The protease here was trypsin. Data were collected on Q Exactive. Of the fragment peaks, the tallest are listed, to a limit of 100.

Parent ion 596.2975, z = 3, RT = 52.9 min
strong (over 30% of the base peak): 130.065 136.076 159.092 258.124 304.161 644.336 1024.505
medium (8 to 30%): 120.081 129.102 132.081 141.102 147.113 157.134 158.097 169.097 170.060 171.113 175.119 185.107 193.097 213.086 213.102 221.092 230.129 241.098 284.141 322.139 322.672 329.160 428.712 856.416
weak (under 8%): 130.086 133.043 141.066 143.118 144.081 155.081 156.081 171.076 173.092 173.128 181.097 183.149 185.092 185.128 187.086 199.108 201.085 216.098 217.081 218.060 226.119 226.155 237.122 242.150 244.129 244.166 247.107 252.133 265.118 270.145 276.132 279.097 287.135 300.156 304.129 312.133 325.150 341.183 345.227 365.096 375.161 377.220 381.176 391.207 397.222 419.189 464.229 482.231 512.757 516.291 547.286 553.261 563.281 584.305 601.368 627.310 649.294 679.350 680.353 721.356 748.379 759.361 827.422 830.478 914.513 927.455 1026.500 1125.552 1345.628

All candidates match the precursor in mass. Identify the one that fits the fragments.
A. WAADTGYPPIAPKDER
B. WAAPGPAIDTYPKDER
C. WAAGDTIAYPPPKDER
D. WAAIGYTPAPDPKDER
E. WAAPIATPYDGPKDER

D, peptide WAAIGYTPAPDPKDER. The b and y ions that match come to 8 for A, 8 for B, 8 for C, 18 for D and 8 for E.

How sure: very high, 99%
Fragment matches:
175.12  y1
304.16  y2
419.19  y3
547.29  y4
644.34  y5
322.67  y5++
759.36  y6
856.42  y7
428.71  y7++
927.46  y8
464.23  y8++
1024.51  y9
512.76  y9++
1125.55  y10
563.28  y10++
1345.63  y12
258.12  b2
329.16  b3
287.14  y2-NH3
627.31  y5-NH3
721.36  y13-NH3++
230.13  a2
141.10  int PA-CO
143.12  int IG-CO
157.13  int AI-CO
169.10  int PA
171.11  int IG
181.10  int TP-H2O
185.09  int PD-CO
185.13  int AI
193.10  int GY-CO
199.11  int TP
213.09  int PD
221.09  int GY
226.16  int PK
237.12  int YT-CO
242.15  int AIG
244.13  int KD
247.11  int YT-H2O
252.13  int TPA-H2O
265.12  int YT
270.15  int TPA
304.13  int GYT-H2O
322.14  int GYT
341.18  int DPK
381.18  int PAPD
553.26  int PDPKD
136.08  imm Y
159.09  imm W